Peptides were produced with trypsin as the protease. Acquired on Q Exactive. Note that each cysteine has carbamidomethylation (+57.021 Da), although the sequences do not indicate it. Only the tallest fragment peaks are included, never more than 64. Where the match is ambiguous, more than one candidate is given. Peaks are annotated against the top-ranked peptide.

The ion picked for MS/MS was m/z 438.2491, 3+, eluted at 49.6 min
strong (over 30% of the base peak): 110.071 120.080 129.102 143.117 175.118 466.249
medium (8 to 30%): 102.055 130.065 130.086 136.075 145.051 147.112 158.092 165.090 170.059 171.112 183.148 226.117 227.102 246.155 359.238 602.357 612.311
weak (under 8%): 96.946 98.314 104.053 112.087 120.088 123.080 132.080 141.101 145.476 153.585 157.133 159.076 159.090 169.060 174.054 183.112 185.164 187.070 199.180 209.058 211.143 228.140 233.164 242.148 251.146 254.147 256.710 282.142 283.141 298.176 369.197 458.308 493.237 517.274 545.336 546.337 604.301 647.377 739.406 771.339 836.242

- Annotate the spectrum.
  102.055 = immonium E | 112.087 = immonium R-17 | 158.092 = y1-17 | 159.090 = immonium W | 175.118 = y1 | 183.112 = b2-17 | 246.155 = y2 | 359.238 = y3 | 458.308 = y4 | 545.336 = y5 | 602.357 = y6 | 612.311 = b5

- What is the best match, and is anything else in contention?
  {"KAWPEVGSVLAR": 0.99}

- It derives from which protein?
  Phosphoribosylglycinamide formyltransferase (purN, A0A0K2G999), residues 345 to 356.

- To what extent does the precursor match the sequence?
  Against the calculated m/z of 438.2506, the error is -3.4 ppm.

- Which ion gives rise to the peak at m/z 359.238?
  m/z 359.238, ion y3, the last 3 residues (LAR), charge 1+.